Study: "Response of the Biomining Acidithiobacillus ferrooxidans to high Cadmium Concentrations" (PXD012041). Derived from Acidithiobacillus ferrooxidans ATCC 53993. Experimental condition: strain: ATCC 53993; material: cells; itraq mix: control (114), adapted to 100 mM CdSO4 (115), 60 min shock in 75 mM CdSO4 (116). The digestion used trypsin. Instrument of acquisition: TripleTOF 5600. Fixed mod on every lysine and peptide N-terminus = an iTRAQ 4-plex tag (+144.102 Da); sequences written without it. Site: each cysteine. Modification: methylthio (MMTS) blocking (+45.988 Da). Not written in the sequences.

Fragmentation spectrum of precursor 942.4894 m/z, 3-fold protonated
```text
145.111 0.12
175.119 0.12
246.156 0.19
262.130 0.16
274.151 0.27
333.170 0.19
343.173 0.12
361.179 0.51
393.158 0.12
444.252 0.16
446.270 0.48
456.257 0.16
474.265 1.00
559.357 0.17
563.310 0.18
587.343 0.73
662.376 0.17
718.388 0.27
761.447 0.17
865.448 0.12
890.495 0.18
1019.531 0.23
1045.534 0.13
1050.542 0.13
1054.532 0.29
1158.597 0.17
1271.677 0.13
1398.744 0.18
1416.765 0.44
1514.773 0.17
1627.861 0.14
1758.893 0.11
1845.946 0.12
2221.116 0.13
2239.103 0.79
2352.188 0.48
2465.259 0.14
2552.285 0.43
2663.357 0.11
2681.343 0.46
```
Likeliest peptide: ESLIMFNAMLDQLREEVVSTLSR (0.99)
PTMs: only the fixed ones
Elemental formula: C119[13C]3H205N32[15N]O39S2
Monoisotopic mass: 2824.4585 Da
Precursor mass error: -4.3 ppm
Cleavages seen: 14 of 22
Source protein: Protein translocase subunit SecA (secA, B5ELD9)
Organism: Acidithiobacillus ferrooxidans
Measured neutral mass: 2824.446 Da
Residues the ladder does not order: N7-A8, M9-D11, Q12-R14, S19-S22
Identified fragments: 175.12 (y1 +R) | 563.31 (y5) | 662.38 (y6 +V) | 761.45 (y7 +V) | 890.50 (y8 +E) | 1019.53 (y9 +E) | 1416.77 (y12 +QLR) | 1054.53 (y18^2) | 2239.10 (y19 +M) | 2352.19 (y20 +I) | 2465.26 (y21 +L) | 2552.29 (y22 +S) | 274.15 (b1 +E) | 361.18 (b2 +S) | 474.27 (b3 +L) | 587.34 (b4 +I) | 718.39 (b5 +M) | 865.45 (b6 +F) | 1050.54 (b8 +NA) | 1158.60 (y10-NH3) | 1271.68 (y11-NH3) | 1398.74 (y12-H2O) | 1514.77 (y13-NH3) | 1627.86 (y14-NH3) | 1758.89 (y15-NH3) | 1045.53 (y18-H2O^2) | 2221.12 (y19-H2O) | 343.17 (b2-H2O) | 456.26 (b3-H2O) | 246.16 (a1) | 446.27 (a3) | 559.36 (a4) | 393.16 (int(MFN))